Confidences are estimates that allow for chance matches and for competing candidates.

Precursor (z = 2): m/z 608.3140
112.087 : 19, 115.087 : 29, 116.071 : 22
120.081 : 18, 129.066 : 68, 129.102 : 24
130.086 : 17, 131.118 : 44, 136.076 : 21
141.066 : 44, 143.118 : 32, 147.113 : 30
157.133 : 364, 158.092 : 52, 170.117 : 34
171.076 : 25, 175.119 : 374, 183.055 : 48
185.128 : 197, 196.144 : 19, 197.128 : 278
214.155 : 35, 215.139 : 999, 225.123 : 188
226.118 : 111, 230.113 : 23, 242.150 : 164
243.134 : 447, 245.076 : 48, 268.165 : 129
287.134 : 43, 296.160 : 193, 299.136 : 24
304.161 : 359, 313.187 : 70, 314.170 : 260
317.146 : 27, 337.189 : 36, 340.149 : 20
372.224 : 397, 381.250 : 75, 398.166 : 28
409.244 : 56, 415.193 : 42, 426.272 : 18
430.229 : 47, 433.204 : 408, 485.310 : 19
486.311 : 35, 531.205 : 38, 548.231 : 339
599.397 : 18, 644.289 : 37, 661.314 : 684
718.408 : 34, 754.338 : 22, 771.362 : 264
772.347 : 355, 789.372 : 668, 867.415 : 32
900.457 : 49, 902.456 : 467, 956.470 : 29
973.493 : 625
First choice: ELALQLDEER
Match confidence: almost certain
Chemical formula: C51H86N14O20 | Calculated mass: 1214.6143 Da | Intensity explained: 81% | Cleavages seen: 8 of 9 | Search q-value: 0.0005 | Order not fixed by the main ion series: E1-L2
What each peak is:
  175.119 y(1)
  304.161 y(2)
  433.204 y(3)
  548.231 y(4)
  661.314 y(5)
  789.372 y(6)
  902.456 y(7)
  973.493 y(8)
  243.134 b(2)
  314.170 b(3)
  158.092 y(1)-NH3
  287.134 y(2)-NH3
  415.193 y(3)-H2O
  531.205 y(4)-NH3
  644.289 y(5)-NH3
  771.362 y(6)-H2O
  772.347 y(6)-NH3
  956.470 y(8)-NH3
  225.123 b(2)-H2O
  296.160 b(3)-H2O
  409.244 b(4)-H2O
  215.139 a(2)
  157.133 LA-CO internal
  185.128 LA internal
  214.155 LQ-CO internal
  242.150 LQ internal
  245.076 DE internal
  313.187 ALQ internal
  426.272 LALQ internal
  112.087 imm. R-NH3

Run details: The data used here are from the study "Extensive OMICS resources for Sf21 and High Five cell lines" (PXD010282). Species listed for the study: Spodoptera frugiperda and Trichoplusia ni. Experimental condition: strain: Sf21; material: cells; extract: tryptic peptides, high pH reversed-phase prefractionated; method: MaxQuant Andromeda peak list, HCD FTMS. For digestion, trypsin was used. Processing: isotope clusters collapsed and converted to charge 1; other peaks left as measured.